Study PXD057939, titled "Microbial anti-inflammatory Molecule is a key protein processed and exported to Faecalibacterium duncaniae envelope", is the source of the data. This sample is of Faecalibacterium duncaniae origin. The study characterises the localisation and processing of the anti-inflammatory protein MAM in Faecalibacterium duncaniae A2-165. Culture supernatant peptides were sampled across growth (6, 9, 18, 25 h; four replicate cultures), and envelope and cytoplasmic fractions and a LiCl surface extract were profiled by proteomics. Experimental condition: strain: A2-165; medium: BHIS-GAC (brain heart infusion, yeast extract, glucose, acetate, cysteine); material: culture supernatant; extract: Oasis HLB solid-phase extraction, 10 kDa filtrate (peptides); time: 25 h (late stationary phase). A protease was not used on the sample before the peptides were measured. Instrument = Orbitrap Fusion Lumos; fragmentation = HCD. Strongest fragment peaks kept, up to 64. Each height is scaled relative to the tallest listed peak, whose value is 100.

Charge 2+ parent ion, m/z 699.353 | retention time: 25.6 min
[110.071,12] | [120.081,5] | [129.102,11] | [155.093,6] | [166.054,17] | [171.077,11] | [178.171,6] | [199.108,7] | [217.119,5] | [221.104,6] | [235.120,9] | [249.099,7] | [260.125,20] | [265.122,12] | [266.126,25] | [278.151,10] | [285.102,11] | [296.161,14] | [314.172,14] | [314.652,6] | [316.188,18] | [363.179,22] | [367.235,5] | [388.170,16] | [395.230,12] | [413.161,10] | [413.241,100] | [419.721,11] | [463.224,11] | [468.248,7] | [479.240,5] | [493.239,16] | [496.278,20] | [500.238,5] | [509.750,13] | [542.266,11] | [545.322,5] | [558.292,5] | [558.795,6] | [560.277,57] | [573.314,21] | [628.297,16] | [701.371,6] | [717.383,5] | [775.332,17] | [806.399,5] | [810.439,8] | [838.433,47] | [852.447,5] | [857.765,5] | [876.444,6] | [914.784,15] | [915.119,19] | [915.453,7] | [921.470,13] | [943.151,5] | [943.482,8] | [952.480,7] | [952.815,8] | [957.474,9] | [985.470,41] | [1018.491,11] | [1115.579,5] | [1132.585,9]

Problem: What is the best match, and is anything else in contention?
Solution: HQPHQPLPPTVM[Oxidation], 0.99

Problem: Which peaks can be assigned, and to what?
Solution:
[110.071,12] H immonium | [120.081,5] unassigned | [129.102,11] unassigned | [155.093,6] unassigned | [166.054,17] y1 | [171.077,11] unassigned | [178.171,6] unassigned | [199.108,7] unassigned | [217.119,5] unassigned | [221.104,6] unassigned | [235.120,9] unassigned | [249.099,7] b2-NH3 | [260.125,20] unassigned | [265.122,12] y2 | [266.126,25] b2 | [278.151,10] internal-PPT-H2O | [285.102,11] unassigned | [296.161,14] internal-PPT | [314.172,14] unassigned | [314.652,6] unassigned | [316.188,18] unassigned | [363.179,22] b3 | [367.235,5] unassigned | [388.170,16] unassigned | [395.230,12] internal-PPTV | [413.161,10] unassigned | [413.241,100] unassigned | [419.721,11] b7^2 | [463.224,11] y4 | [468.248,7] b8^2 | [479.240,5] unassigned | [493.239,16] unassigned | [496.278,20] y5-CH4SO | [500.238,5] b4 | [509.750,13] unassigned | [542.266,11] y5-H2O | [545.322,5] unassigned | [558.292,5] b10-H2O^2 | [558.795,6] b10-H2O^2+i | [560.277,57] y5 | [573.314,21] internal-PHQPL | [628.297,16] b5 | [701.371,6] unassigned | [717.383,5] unassigned | [775.332,17] unassigned | [806.399,5] unassigned | [810.439,8] a7 | [838.433,47] b7 | [852.447,5] unassigned | [857.765,5] unassigned | [876.444,6] unassigned | [914.784,15] unassigned | [915.119,19] unassigned | [915.453,7] unassigned | [921.470,13] unassigned | [943.151,5] unassigned | [943.482,8] unassigned | [952.480,7] unassigned | [952.815,8] unassigned | [957.474,9] unassigned | [985.470,41] unassigned | [1018.491,11] unassigned | [1115.579,5] b10-H2O | [1132.585,9] y10

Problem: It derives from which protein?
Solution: Beta-casein (CSN2, P02666, Bos taurus), residues 160 to 171.

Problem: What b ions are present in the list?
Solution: b2, b3, b4, b5, b7 and b8.

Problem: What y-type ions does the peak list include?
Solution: y1, y2, y4, y5 and y10.